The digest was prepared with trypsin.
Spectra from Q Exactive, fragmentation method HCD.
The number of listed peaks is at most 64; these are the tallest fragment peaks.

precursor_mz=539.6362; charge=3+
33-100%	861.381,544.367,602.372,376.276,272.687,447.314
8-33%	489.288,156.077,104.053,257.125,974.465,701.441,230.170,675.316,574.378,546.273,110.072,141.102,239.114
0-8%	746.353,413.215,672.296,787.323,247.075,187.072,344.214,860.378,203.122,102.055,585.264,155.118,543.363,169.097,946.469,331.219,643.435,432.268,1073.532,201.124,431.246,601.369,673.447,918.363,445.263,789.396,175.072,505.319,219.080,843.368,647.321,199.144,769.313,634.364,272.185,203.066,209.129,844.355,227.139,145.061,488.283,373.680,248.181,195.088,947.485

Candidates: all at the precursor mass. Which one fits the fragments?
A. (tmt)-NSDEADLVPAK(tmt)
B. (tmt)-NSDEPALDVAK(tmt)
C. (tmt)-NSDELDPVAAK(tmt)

Answer: A ((tmt)-NSDEADLVPAK(tmt)). Number of matched b and y ions: 13 for A, 6 for B and 6 for C.

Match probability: 0.99
Assigned peaks:
E immonium: 102.055
int. PA-CO: 141.102
int. PA: 169.097
int. SD-CO: 175.072
int. AD: 187.072
int. SD: 203.066
whole tag: 230.170
y3^2: 272.687
b1: 344.214
y1: 376.276
b2: 431.246
y2: 447.314
y3: 544.367
b3: 546.273
y4: 643.435
a4: 647.321
b4: 675.316
b5: 746.353
b6-H2O: 843.368
b6-NH3: 844.355
b6: 861.381
a7: 946.469
b7: 974.465
b8: 1073.532